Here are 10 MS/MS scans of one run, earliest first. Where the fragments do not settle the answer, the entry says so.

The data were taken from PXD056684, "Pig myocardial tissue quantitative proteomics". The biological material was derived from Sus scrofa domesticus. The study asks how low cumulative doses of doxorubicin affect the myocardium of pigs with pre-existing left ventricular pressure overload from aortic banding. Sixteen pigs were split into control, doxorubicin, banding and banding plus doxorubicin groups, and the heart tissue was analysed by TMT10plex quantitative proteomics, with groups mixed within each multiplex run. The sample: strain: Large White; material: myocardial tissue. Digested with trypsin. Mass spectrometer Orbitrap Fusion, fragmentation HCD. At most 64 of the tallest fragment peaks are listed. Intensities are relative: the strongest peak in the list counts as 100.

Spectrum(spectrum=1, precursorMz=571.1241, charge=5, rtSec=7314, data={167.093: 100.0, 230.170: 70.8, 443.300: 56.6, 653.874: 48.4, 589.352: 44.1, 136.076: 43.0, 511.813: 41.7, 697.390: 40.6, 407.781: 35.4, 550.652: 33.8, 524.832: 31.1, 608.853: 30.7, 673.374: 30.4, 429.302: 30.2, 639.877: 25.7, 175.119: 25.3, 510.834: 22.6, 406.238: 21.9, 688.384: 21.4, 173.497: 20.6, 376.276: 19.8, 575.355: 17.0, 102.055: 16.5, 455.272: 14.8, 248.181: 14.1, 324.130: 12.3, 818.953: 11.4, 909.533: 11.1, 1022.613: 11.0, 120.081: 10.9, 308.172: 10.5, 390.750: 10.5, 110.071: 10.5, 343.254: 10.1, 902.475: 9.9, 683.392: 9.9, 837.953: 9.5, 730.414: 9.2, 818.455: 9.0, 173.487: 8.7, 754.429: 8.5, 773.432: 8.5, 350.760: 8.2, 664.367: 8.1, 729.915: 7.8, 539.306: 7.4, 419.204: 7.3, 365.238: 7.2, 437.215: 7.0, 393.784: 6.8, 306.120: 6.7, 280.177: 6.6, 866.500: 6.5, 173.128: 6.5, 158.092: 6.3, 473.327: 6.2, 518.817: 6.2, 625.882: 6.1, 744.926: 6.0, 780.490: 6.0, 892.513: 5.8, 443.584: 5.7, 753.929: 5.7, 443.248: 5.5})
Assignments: [(175.119, "y1 +R"), (780.490, "y4 +TFK(tmt)"), (390.750, "y4++"), (909.533, "y5 +E"), (455.272, "y5++"), (1022.613, "y6 +L"), (511.813, "y6++"), (608.853, "y7++ +H(cam)"), (406.238, "y7+++"), (673.374, "y8++ +E"), (729.915, "y9++ +L"), (773.432, "y10++ +S"), (837.953, "y11++ +E"), (902.475, "y12++ +E"), (343.254, "b1 +(tmt)-L"), (350.760, "b2++ +K(tmt)"), (407.781, "b3++ +N"), (443.300, "b4++ +A"), (524.832, "b5++ +Y"), (589.352, "b6++ +E"), (653.874, "b7++ +E"), (697.390, "b8++ +S"), (753.929, "b9++ +L"), (818.455, "b10++ +E"), (158.092, "y1-NH3"), (892.513, "y5-NH3"), (664.367, "y8-H2O++"), (688.384, "b8-H2O++"), (744.926, "b9-H2O++"), (280.177, "internal H(cam)L-CO"), (306.120, "internal EH(cam)-H2O"), (308.172, "internal H(cam)L"), (324.130, "internal EH(cam)"), (419.204, "internal LEH(cam)-H2O"), (437.215, "internal LEH(cam)"), (102.055, "immonium E"), (110.071, "immonium H"), (120.081, "immonium F"), (136.076, "immonium Y"), (230.170, "tag ion"), (730.414, "y9++ M+1"), (754.429, "b9++ M+1"), (818.953, "b10++ M+1")]
Ranking:
1) (tmt)-LK(tmt)NAYEESLEH(cam)LETFK(tmt)R: 90%
Modified residues: a TMT 6/10/11-plex tag on the N-terminus, a TMT 6/10/11-plex tag on K2, carbamidomethylation on H11 and a TMT 6/10/11-plex tag on K16
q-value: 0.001
Stretches of unproven order: T14-K16

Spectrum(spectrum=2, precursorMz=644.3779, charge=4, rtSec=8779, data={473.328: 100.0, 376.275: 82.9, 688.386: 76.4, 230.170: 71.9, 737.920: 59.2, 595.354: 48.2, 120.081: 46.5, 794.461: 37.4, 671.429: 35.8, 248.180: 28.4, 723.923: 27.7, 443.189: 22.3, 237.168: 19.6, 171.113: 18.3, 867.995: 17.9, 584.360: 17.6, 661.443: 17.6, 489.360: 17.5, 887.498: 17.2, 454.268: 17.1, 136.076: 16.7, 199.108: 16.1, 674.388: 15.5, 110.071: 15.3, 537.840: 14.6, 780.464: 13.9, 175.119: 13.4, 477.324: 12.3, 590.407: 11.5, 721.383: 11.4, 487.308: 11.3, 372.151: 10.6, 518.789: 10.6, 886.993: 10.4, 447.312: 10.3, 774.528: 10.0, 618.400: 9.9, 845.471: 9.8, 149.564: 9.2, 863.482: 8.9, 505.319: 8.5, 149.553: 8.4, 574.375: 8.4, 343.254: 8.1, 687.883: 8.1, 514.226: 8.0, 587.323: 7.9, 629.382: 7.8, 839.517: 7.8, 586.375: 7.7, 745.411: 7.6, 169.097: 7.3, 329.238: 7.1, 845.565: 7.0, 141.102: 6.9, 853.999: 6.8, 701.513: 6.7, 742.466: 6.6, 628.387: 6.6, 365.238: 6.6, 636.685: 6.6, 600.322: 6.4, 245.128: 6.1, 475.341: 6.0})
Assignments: [(376.275, "y1 +K(tmt)"), (473.328, "y2 +P"), (237.168, "y2++"), (574.375, "y3 +T"), (671.429, "y4 +P"), (742.466, "y5 +A"), (839.517, "y6 +P"), (487.308, "b3 +(tmt)-GTV"), (586.375, "b4 +V"), (537.840, "b6++ +MK(tmt)"), (595.354, "b7++ +D"), (688.386, "b9++ +GE"), (737.920, "b10++ +V"), (794.461, "b11++ +I"), (867.995, "b12++ +F"), (141.102, "internal PA-CO"), (169.097, "internal PA"), (171.113, "internal PT-CO"), (199.108, "internal PT"), (245.128, "internal FP"), (120.081, "immonium F"), (230.170, "tag ion")]
Ranking:
1) (tmt)-GTVVMK(tmt)DGEVIFPAPTPK(tmt) as its M+1 isotope: 99%
Modified residues: a TMT 6/10/11-plex tag on the N-terminus, a TMT 6/10/11-plex tag on K6 and a TMT 6/10/11-plex tag on K18
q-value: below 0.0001
Stretches of unproven order: G1-V3, M5-K6, G8-E9

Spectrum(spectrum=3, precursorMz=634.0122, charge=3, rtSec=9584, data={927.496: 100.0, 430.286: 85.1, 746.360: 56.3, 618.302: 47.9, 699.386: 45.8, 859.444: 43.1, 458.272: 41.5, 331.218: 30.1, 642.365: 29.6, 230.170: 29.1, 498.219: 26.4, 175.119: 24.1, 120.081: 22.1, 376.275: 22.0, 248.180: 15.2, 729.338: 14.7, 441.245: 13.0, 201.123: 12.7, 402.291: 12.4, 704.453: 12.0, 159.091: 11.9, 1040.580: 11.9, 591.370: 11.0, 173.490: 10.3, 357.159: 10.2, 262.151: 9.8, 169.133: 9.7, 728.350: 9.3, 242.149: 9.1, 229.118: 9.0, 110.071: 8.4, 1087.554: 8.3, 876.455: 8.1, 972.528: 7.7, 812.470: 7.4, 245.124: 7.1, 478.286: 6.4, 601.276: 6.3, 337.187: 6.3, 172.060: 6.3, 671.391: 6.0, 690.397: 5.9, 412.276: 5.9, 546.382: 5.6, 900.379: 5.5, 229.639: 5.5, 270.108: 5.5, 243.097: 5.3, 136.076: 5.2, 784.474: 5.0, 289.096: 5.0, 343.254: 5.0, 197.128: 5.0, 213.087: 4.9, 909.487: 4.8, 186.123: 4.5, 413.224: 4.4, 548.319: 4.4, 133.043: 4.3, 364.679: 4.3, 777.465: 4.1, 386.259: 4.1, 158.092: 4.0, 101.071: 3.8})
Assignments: [(175.119, "y1 +R"), (262.151, "y2 +S"), (458.272, "y4 +PV"), (229.639, "y4++"), (618.302, "y5 +C(cam)"), (746.360, "y6 +Q"), (859.444, "y7 +L"), (972.528, "y8 +I"), (1087.554, "y9 +D"), (331.218, "b1 +(tmt)-T"), (430.286, "b2 +V"), (642.365, "b4 +PN(deam)"), (699.386, "b5 +G"), (812.470, "b6 +L"), (927.496, "b7 +D"), (1040.580, "b8 +I"), (158.092, "y1-NH3"), (245.124, "y2-NH3"), (441.245, "y4-NH3"), (601.276, "y5-NH3"), (728.350, "y6-H2O"), (729.338, "y6-NH3"), (364.679, "y6-H2O++"), (412.276, "b2-H2O"), (909.487, "b7-H2O"), (402.291, "a2"), (671.391, "a5"), (784.474, "a6"), (169.133, "internal VP-CO"), (197.128, "internal VP"), (201.123, "internal LD-CO"), (213.087, "internal PN(deam)"), (229.118, "internal LD"), (242.149, "internal LQ"), (270.108, "internal PN(deam)G"), (289.096, "internal QC(cam)"), (357.159, "internal C(cam)PV"), (498.219, "internal PN(deam)GLD"), (101.071, "immonium Q"), (133.043, "immonium C(cam)"), (230.170, "tag ion")]
Ranking:
1) (tmt)-TVPN(deam)GLDILQC(cam)PVSR as its M+1 isotope: 90%
Modified residues: a TMT 6/10/11-plex tag on the N-terminus, deamidation on N4 and carbamidomethylation on C11
Stretches of unproven order: P3-N4, P12-V13

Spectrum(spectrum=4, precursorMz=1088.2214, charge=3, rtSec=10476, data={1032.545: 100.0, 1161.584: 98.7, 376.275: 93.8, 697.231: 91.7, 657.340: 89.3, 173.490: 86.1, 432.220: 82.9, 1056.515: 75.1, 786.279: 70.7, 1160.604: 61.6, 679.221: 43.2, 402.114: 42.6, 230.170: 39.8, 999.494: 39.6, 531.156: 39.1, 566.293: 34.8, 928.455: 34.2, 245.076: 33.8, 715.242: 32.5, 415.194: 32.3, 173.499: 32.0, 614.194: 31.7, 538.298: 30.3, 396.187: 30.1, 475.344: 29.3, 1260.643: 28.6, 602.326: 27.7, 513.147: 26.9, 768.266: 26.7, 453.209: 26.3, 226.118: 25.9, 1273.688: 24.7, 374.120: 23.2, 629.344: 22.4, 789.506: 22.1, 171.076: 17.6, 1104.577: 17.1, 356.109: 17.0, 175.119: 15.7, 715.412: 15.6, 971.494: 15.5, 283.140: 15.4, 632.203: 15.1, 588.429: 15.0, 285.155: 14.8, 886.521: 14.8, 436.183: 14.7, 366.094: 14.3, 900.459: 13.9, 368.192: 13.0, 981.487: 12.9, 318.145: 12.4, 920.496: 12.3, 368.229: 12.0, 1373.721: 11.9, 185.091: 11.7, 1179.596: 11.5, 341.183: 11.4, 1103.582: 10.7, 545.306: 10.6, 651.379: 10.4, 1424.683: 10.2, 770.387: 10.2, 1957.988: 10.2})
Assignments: [(175.119, "y1 +R"), (432.220, "y4 +P(ox)GS"), (545.306, "y5 +L"), (602.326, "y6 +G"), (715.412, "y7 +L"), (1032.545, "y10 +P(ox)GF"), (1103.582, "y11 +A"), (1160.604, "y12 +G"), (1273.688, "y13 +L"), (657.340, "b5"), (770.387, "b6 +P(ox)"), (928.455, "b8 +GT"), (999.494, "b9 +A"), (1056.515, "b10 +G"), (1424.683, "b14"), (415.194, "y4-NH3"), (981.487, "b9-H2O"), (629.344, "a5"), (900.459, "a8"), (971.494, "a9"), (226.118, "internal AGP"), (283.140, "internal GPQ"), (318.145, "internal P(ox)GF"), (341.183, "internal GLP(ox)G"), (396.187, "internal P(ox)GPQ"), (453.209, "internal P(ox)GPQG"), (566.293, "internal P(ox)GPQGI"), (230.170, "tag ion")]
Ranking:
1) (tmt)-GPSGEP(ox)GTAGPP(ox)GTP(ox)GPQGILGAP(ox)GFLGLP(ox)GSR: 35%

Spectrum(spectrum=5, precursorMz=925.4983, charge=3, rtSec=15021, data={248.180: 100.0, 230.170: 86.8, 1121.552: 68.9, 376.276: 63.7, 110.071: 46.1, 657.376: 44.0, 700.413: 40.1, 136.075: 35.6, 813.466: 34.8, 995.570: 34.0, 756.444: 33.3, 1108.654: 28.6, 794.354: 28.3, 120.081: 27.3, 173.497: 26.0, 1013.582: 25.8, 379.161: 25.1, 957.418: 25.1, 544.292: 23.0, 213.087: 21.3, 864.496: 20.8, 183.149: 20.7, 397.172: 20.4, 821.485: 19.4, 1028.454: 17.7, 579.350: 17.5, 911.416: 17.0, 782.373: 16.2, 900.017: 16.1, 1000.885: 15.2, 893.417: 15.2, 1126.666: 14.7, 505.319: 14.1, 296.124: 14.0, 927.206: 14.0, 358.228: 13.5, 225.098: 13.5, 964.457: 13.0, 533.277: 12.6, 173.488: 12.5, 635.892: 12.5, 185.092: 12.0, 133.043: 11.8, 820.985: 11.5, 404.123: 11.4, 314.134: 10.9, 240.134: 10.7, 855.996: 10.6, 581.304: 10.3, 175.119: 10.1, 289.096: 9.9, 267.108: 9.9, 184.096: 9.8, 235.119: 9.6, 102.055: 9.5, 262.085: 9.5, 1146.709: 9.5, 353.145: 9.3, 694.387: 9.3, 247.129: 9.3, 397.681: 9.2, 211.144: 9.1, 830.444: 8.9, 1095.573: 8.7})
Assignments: [(376.276, "y1 +K(tmt)"), (1146.709, "y8"), (102.055, "immonium E"), (110.071, "immonium H"), (136.075, "immonium Y"), (230.170, "tag ion")]
Ranking:
1) (tmt)-IEDMAMLTHLN(deam)EPAVLYNLK(tmt): 30%
2) (tmt)-AGRGSGFC(cam)VLGDGK(tmt)GGALAPGAGAGR: 15%

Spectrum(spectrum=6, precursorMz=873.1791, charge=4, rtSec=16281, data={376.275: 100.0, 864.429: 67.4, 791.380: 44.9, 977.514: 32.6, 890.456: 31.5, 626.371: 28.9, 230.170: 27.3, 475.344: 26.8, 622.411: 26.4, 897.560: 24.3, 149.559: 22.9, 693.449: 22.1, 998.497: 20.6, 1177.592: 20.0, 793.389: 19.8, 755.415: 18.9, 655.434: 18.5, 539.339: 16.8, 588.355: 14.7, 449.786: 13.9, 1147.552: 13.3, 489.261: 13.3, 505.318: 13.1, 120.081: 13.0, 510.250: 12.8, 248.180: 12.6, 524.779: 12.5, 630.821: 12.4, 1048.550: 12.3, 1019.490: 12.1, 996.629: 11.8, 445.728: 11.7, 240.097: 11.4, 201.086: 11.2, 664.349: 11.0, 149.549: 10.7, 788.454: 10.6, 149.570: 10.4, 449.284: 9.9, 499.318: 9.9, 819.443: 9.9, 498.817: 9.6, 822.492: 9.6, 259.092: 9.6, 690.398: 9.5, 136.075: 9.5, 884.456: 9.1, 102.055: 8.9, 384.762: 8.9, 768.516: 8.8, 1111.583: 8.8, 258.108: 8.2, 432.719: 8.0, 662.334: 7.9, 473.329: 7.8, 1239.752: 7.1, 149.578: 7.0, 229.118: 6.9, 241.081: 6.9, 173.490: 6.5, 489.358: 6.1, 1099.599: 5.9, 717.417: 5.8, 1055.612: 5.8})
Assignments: [(376.275, "y1 +K(tmt)"), (475.344, "y2 +V"), (622.411, "y3 +F"), (693.449, "y4 +A"), (822.492, "y5 +E"), (1099.599, "y7 +NY"), (662.334, "b4"), (791.380, "b5 +E"), (890.456, "b6 +V"), (1019.490, "b7 +E"), (1147.552, "b8 +Q"), (102.055, "immonium E"), (120.081, "immonium F"), (136.075, "immonium Y"), (230.170, "tag ion")]
Ranking:
1) (tmt)-MTEAEVEQLLAGQEDAN(deam)GC(cam)INYEAFVK(tmt) as its M+1 isotope: 85%
Modified residues: a TMT 6/10/11-plex tag on the N-terminus, deamidation on N17, carbamidomethylation on C19 and a TMT 6/10/11-plex tag on K27
Stretches of unproven order: M1-A4, L9-I20, N21-Y22

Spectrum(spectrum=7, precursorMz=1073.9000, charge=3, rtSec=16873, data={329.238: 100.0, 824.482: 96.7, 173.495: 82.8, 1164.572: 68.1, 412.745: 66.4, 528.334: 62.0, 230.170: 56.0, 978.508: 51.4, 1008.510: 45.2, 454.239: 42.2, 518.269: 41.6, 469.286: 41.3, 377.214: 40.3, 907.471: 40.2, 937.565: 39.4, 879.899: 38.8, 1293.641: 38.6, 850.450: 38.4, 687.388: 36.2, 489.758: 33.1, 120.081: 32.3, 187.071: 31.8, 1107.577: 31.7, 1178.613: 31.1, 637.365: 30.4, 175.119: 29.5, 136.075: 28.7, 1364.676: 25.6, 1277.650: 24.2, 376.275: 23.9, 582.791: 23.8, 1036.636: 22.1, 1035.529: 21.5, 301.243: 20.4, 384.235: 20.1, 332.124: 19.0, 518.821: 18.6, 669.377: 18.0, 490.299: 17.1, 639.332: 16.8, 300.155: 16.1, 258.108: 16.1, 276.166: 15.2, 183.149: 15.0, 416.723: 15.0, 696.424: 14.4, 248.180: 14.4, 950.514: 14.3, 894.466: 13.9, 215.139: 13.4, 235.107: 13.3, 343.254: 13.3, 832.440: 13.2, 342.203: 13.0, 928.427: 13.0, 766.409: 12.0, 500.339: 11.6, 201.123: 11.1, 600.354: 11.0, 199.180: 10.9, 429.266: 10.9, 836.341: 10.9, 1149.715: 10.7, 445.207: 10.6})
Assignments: [(175.119, "y1 +R"), (879.899, "y14++"), (928.427, "y15++ +P"), (429.266, "b3 +(tmt)-AAG"), (528.334, "b4 +V"), (696.424, "b6 +PA"), (824.482, "b8 +AG"), (937.565, "b9 +L"), (1036.636, "b10 +V"), (1149.715, "b11 +L"), (500.339, "a4"), (230.170, "tag ion")]
Ranking:
1) (tmt)-AAGVPAAGLVLITPPPLC(cam)EAAWEQEC(cam)LR as its M+1 isotope: 90%
Modified residues: a TMT 6/10/11-plex tag on the N-terminus, carbamidomethylation on C18 and carbamidomethylation on C26
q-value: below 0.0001
Stretches of unproven order: A1-G3, P5-A6, A7-G8, I12-T13, P15-L27

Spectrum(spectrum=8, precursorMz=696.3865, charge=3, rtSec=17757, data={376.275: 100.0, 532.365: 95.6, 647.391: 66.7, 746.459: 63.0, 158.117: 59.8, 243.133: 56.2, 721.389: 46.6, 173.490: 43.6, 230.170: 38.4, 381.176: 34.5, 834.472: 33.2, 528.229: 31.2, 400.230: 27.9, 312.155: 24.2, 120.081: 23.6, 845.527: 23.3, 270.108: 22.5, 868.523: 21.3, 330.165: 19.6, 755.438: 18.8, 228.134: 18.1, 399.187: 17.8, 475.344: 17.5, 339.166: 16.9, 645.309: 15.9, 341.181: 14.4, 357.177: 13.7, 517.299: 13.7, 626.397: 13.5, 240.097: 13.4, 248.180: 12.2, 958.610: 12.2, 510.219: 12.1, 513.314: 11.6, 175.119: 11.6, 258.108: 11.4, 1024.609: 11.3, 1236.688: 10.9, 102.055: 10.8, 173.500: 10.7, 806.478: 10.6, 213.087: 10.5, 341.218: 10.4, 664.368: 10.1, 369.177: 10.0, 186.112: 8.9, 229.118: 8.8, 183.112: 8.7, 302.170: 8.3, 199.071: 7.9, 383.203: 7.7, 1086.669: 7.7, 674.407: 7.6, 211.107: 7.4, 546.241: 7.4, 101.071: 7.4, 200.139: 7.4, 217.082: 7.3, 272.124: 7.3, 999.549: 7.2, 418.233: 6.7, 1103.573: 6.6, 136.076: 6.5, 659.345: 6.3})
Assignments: [(175.119, "y1 +R"), (400.230, "y3 +PQ"), (513.314, "y4 +I"), (626.397, "y5 +L"), (755.438, "y6 +E"), (868.523, "y7 +L"), (1024.609, "y9 +GV"), (418.233, "b2 +(tmt)-GM"), (517.299, "b3 +V"), (664.368, "b4 +F"), (721.389, "b5 +G"), (834.472, "b6 +I"), (383.203, "y3-NH3"), (806.478, "a6"), (101.071, "immonium Q"), (102.055, "immonium E"), (120.081, "immonium F"), (230.170, "tag ion")]
Ranking:
1) (tmt)-GMVFGIP(ox)DGVLELIPQR as its M+1 isotope: 80%

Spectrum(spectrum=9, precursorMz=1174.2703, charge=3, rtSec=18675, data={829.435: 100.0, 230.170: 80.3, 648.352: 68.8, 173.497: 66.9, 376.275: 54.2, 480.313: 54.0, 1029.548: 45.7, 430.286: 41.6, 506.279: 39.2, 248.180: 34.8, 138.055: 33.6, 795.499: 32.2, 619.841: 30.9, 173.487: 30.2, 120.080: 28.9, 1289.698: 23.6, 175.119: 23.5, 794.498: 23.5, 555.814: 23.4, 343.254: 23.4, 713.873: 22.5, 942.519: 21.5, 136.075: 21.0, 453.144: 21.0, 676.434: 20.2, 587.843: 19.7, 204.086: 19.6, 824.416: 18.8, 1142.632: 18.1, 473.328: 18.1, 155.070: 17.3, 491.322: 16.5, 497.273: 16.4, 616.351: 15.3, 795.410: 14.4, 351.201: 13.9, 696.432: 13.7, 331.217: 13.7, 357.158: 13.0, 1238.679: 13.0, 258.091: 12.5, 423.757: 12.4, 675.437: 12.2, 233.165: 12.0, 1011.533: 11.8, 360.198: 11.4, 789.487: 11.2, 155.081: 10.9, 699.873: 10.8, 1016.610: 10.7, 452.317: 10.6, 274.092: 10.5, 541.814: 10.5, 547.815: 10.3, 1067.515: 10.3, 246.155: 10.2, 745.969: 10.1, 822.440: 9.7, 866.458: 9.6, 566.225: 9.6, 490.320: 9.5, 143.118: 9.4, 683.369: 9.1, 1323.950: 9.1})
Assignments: [(175.119, "y1 +R"), (246.155, "y2 +A"), (360.198, "y3 +N"), (829.435, "y7"), (942.519, "y8 +L"), (1029.548, "y9 +S"), (1142.632, "y10 +L"), (1289.698, "y11 +F"), (343.254, "b1 +(tmt)-I"), (480.313, "b2 +H"), (676.434, "b4 +PV"), (506.279, "b7++ +STM(ox)"), (555.814, "b8++ +V"), (1238.679, "b9 +Q"), (619.841, "b9++"), (648.352, "b10++ +G"), (713.873, "b11++ +M"), (795.410, "b12++ +Y"), (423.757, "b6-H2O++"), (497.273, "b7-H2O++"), (452.317, "a2"), (258.091, "internal PC(cam)"), (357.158, "internal PC(cam)V"), (120.080, "immonium F"), (136.075, "immonium Y"), (230.170, "tag ion")]
Ranking:
1) (tmt)-IHPVSTM(ox)VQGMYGIENEVFLSLPC(cam)VLNAR as its M+1 isotope: 98%
Modified residues: a TMT 6/10/11-plex tag on the N-terminus, oxidation on M7 and carbamidomethylation on C24
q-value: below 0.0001
Stretches of unproven order: P3-V4, S5-M7, G13-V18, P23-L26

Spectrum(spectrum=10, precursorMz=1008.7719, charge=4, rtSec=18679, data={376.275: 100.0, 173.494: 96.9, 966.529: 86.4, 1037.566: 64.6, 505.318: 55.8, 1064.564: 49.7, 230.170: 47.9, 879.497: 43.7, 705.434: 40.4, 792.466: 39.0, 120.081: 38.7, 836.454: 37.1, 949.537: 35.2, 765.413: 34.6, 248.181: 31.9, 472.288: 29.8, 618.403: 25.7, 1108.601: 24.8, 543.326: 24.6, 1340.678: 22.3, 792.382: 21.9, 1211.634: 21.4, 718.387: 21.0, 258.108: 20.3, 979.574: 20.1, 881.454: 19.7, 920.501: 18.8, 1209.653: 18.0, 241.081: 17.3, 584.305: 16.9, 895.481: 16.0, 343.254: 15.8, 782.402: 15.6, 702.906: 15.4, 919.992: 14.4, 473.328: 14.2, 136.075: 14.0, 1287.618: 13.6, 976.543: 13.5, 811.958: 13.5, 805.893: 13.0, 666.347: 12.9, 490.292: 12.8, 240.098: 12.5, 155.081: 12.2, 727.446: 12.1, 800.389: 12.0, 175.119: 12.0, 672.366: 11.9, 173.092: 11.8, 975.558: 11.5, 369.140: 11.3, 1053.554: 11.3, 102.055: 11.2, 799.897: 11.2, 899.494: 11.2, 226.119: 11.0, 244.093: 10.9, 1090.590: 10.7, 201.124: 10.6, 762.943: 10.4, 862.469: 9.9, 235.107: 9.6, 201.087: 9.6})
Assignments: [(175.119, "y1 +R"), (472.288, "y4 +PIS"), (543.326, "y5 +A"), (672.366, "y6 +E"), (899.494, "y8 +NL"), (343.254, "b1 +(tmt)-L"), (979.574, "b7"), (490.292, "b7++"), (702.906, "b12++"), (811.958, "b14++ +FA"), (919.992, "b16++ +SE"), (976.543, "b17++ +I"), (102.055, "immonium E"), (120.081, "immonium F"), (230.170, "tag ion"), (920.501, "b16++ M+1")]
Ranking:
1) (tmt)-LLVSHEAPLTGGFASEISSTVQEEC(cam)FLNLEAPISR as its M+1 isotope: 90%
Modified residues: a TMT 6/10/11-plex tag on the N-terminus and carbamidomethylation on C25
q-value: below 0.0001
Stretches of unproven order: L2-A7, P8-G12, F13-A14, S15-E16, S18-L27, N28-L29, P32-S34